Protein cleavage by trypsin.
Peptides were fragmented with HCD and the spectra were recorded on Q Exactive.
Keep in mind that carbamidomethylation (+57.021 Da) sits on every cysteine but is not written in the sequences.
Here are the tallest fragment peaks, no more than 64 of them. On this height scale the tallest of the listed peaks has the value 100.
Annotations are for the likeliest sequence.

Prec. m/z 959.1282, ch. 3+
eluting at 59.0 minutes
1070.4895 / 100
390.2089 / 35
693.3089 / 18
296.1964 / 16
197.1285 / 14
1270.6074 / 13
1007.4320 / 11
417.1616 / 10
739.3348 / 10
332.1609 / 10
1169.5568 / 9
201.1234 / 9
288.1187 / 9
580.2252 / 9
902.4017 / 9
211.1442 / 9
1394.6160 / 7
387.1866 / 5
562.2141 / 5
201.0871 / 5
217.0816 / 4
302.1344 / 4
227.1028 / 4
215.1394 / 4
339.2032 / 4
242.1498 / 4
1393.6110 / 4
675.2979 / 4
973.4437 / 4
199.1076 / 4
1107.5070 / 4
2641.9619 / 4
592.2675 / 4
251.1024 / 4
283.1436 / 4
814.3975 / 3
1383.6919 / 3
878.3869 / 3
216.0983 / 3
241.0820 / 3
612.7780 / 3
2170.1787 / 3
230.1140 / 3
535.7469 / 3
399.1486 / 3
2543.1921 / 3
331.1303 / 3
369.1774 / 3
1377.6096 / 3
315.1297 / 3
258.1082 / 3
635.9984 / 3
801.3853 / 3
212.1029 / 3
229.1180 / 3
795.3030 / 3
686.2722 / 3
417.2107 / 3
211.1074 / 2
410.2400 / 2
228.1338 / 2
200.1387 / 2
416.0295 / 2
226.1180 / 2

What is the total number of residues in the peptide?
Residues: 26.

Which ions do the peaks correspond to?
y3 +SQR = 390.21, y5 +SD = 592.27, y6 +F = 739.33, y7 +Y = 902.40, y8 +A = 973.44, y9 +P = 1070.49, y9(2+) = 535.75, y10 +V = 1169.56, y11 +T = 1270.61, y12 +I = 1383.69, b3 +TAE = 302.13, b4 +D = 417.16, b5 +Y = 580.23, b6 +L = 693.31, b8 +GQ = 878.39, b9 +E = 1007.43, b13 = 1393.61, b4-H2O = 399.15, b5-H2O = 562.21, b6-H2O = 675.30, int(VP) = 197.13, int(AE) = 201.09, int(VT) = 201.12, int(EV-H2O) = 211.11, int(IT) = 215.14, int(SQ) = 216.10, int(TD) = 217.08, int(EV) = 229.12, int(QE-CO) = 230.11, int(QE) = 258.11, int(TDA) = 288.12, int(GQE) = 315.13, int(PAY) = 332.16, int(VTDA) = 387.19

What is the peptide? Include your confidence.
  TAEDYLGQEVTDAVITVPAYFSDSQR, 0.99

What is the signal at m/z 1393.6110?
Identity of m/z 1393.6110: b13 - the first 13 residues (TAEDYLGQEVTDA), charge 1+.

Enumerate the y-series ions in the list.
y3, y5, y6, y7, y8, y9, y10, y11 and y12.

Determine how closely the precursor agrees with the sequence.
The m/z should be 959.1259 in theory, so the error is +2.4 ppm.